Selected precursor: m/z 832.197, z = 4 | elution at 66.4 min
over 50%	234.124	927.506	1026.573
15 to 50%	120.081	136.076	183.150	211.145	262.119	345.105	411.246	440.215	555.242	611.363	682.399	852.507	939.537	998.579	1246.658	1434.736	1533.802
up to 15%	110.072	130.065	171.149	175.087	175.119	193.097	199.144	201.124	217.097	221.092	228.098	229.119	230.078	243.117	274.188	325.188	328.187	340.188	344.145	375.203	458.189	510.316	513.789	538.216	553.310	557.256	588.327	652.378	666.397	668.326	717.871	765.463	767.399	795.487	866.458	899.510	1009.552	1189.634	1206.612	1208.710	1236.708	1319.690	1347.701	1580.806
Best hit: NFIGRPLEVPLNDDLVVSTGYSSGLATVHVR [0.98]
Explained intensity: 90%; Protein match: Complement C5 (C5, A0A9L0RMF3); Position in protein: 1332-1362; Protein's organism: Equus caballus
Marked peaks: 1026.573 [b9] | 234.124 [a2] | 927.506 [b8] | 555.242 [int PLNDD] | 136.076 [imm. Y] | 682.399 [y6] | 120.081 [imm. F] | 1434.736 [y14] | 852.507 [y8] | 183.150 [int PL-CO] | 939.537 [y9] | 411.246 [y3] | 998.579 [a9] | 262.119 [b2] | 611.363 [y5] | 1246.658 [y12] | 440.215 [int PLND] | 1533.802 [y15] | 211.145 [int PL] | 345.105 [int NDD] | 767.399 [y15++] | 175.119 [y1] | 325.188 [int PLN] | 510.316 [y4] | 458.189 [int LNDD] | 1189.634 [y11] | 274.188 [y2] | 717.871 [y14++] | 230.078 [int ND] | 1347.701 [y13] | 795.487 [y7] | 375.203 [b3] | 899.510 [a8] | 588.327 [b5] | 513.789 [b9++] | 193.097 [int GY-CO] | 1009.552 [b9-NH3] | 229.119 [int EV] | 668.326 [int PLNDDL] | 340.188 [int PLE] | 344.145 [int DDL] | 171.149 [int VV-CO] | 553.310 [b10-H2O++] | 201.124 [int TV] | 221.092 [int GY] | 199.144 [int VV] | 1236.708 [b11] | 1208.710 [a11] | 110.072 [imm. H] | 1580.806 [b14] | 328.187 [int DLV]

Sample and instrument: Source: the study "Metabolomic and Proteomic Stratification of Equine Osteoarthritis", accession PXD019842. Sample origin: Equus caballus. The sample: material: synovial fluid; extract: ProteoMiner depleted. The digestion used trypsin. Instrument | Q Exactive.